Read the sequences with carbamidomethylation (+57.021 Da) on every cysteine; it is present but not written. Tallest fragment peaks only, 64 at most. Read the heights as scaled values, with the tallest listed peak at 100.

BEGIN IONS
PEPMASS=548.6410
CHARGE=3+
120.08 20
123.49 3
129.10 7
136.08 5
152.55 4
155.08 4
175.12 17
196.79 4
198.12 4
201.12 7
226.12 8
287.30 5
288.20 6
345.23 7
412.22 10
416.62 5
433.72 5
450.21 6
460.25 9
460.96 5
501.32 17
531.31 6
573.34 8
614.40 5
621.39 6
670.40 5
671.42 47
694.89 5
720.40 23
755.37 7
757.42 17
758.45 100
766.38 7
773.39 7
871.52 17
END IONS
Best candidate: QATKDAGTISGLNVLR - 0.90
Modified residues: none
Elemental formula: C69H122N22O24
Precursor error: +0.6 ppm
Explained intensity: 58%
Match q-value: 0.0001
Order not shown by the fragments: Q1-T8, N13-V14
Ions assigned: y1 = 175.12 | y2 = 288.20 | y4 = 501.32 | y5 = 614.40 | y6 = 671.42 | y7 = 758.45 | y8 = 871.52 | b8 = 773.39 | b4-NH3 = 412.22 | b8-H2O = 755.37 | internal-IS = 201.12

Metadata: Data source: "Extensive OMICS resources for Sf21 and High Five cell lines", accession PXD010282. Species listed for the study: Spodoptera frugiperda and Trichoplusia ni. Conditions of this sample: strain: High Five; material: cells; extract: tryptic peptides, high pH reversed-phase prefractionated; method: MaxQuant Andromeda peak list, HCD FTMS. The protein sample was treated with trypsin for digestion. These are deconvoluted peaks, so an ion of higher charge, the precursor included, can appear at its 1+ m/z.